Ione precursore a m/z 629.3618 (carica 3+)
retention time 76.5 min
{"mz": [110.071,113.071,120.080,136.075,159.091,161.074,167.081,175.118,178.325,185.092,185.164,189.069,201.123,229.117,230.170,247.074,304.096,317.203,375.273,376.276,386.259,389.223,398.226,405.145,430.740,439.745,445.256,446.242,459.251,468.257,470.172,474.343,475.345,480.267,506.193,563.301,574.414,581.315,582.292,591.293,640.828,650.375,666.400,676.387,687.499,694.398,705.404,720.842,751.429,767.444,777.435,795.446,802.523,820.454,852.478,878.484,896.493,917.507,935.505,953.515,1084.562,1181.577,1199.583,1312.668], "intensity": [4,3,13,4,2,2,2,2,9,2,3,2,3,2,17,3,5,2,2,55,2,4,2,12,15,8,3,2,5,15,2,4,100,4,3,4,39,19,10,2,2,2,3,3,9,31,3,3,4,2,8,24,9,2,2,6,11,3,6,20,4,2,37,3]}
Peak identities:
136.075 imm Y
161.074 internal-GM-CO
189.069 internal-GM
201.123 internal-DL-CO
229.117 internal-DL
230.170 whole tag
247.074 internal-MD
304.096 internal-GMD
317.203 b1
376.276 y1
405.145 internal-TGMD
475.345 y2
480.267 b2
563.301 b3-H2O
574.414 y3
581.315 b3
666.400 a4
676.387 b4-H2O
687.499 y4
694.398 b4
777.435 b5-H2O
795.446 b5
802.523 y5
878.484 b6-H2O
896.493 b6
935.505 b7-H2O
953.515 b7
1084.562 b8
1181.577 b9-H2O
1199.583 b9
1312.668 b10
Best candidate: [TMT6plex]-SYTLTTGMDLVVK[TMT6plex] (99%)
Calculated mass: 1885.0636 Da
Backbone bonds with an ion: 12 of 12
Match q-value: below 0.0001
Protein: Intraflagellar transport protein 27 homolog (IFT27, Q9BW83)
Residues: 35-47
Organism: Homo sapiens
Precursor neutral mass: 1885.064 Da
Order not shown by the fragments: none

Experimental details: Origin (species): Homo sapiens. Proteins were digested with trypsin. The instrument was Orbitrap Fusion Lumos, and the fragmentation method was HCD.